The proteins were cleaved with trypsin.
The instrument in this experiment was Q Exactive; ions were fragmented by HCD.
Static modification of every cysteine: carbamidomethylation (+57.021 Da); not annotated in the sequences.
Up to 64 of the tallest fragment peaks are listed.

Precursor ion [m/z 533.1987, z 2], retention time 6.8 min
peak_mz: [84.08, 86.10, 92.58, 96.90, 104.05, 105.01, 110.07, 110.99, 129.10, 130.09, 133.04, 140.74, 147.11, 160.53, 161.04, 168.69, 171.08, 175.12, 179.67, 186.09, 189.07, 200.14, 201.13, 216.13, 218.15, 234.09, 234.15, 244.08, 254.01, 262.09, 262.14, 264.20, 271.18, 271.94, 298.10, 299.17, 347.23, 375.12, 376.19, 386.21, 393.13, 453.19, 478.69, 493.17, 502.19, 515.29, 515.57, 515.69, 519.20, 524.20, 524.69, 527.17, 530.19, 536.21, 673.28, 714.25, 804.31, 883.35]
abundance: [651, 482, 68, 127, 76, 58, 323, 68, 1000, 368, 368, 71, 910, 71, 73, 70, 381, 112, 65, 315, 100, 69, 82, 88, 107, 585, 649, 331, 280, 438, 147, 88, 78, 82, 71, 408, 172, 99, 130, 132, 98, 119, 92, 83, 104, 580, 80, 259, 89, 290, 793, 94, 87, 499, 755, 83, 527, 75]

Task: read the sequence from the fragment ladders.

The precursor has m/z 533.1987 and charge 2+, which gives a neutral mass of 1064.383 Da.

y series, read from the C-terminus, beginning at water plus a proton (19.018):
y1 147.11: +128.09 = K
y2 262.14: +115.03 = D
y3 376.19: +114.05 = N
y4 536.21: +160.02 = C(+57.02)
y5 673.28: +137.07 = H
y6 804.31: +131.03 = M
MH+ exceeds the last y ion by 261.08, corresponding to a gap that could be C(+57.02) + T, or M(+15.99) + N

Reading from the N-terminal end, the b series starts at a proton (1.007):
b2 262.09: +261.08 = a gap that could be C(+57.02) + T, or M(+15.99) + N
b3 393.13: +131.04 = M
b4 530.19: +137.06 = H

Putting the steps together: (261.08 Da)MHCNDK. This is not a full sequence.

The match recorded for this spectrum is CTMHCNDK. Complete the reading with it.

C(cam)T accounts for the 261.08 gap (calc. 261.078).
The peptide's calculated mass is 1064.384 Da.

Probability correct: 99%
Marked peaks: y1 at 147.11, y2 at 262.14, y3 at 376.19, y4 at 536.21, y5 at 673.28, y6 at 804.31, y7++ at 453.19, b2 at 262.09, b3 at 393.13, b4 at 530.19, y1-H2O at 129.10, y1-NH3 at 130.09, b2-H2O at 244.08, b3-H2O at 375.12, a1 at 133.04, a2 at 234.09, a4 at 502.19, p-H2O++ at 524.20, p-NH3++ at 524.69, internal HC at 298.10, internal HCND at 527.17, imm. K-NH3 at 84.08, imm. M at 104.05, imm. H at 110.07